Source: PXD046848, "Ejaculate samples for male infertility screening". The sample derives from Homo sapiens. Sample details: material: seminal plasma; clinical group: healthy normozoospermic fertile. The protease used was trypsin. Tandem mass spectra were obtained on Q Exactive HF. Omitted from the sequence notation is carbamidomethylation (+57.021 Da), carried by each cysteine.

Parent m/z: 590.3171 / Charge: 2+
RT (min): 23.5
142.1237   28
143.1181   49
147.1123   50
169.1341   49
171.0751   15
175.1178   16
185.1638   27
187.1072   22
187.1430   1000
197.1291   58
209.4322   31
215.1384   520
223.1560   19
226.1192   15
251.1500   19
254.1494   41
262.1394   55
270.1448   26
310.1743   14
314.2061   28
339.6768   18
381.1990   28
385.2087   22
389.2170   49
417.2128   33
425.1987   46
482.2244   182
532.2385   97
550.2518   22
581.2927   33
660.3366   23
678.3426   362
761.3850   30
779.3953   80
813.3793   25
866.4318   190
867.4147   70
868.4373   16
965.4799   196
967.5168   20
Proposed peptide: TLVSTPVGYDK (99%)
Mods: none
Formula: C53H86N12O18
Share of listed intensity explained: 86%
From protein: Beta-microseminoprotein (MSMB, P08118)
Position in protein: 71-81
Protein's organism: Homo sapiens
Precursor neutral mass: 1178.620 Da
Termini: one end was not made by the enzyme
Assignments:
147.1123  y1
262.1394  y2
425.1987  y3
482.2244  y4
581.2927  y5
678.3426  y6
339.6768  y6(2+)
779.3953  y7
866.4318  y8
965.4799  y9
215.1384  b2
314.2061  b3
660.3366  y6-H2O
761.3850  y7-H2O
381.1990  y7-H2O(2+)
197.1291  b2-H2O
187.1430  a2
187.1072  internal VS
254.1494  internal PVG
385.2087  internal VSTP
417.2128  internal PVGY
532.2385  internal PVGYD